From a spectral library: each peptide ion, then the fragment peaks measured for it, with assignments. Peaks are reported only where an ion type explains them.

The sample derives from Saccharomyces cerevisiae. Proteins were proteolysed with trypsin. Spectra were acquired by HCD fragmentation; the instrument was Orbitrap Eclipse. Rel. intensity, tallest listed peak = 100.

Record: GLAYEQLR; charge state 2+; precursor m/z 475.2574
171.112	26	b2
175.119	9	y1
242.149	11	b3
416.261	21	y3
527.293	4	y4-H2O
545.303	57	y4
708.363	63	y5
779.401	100	y6
Probability: 99%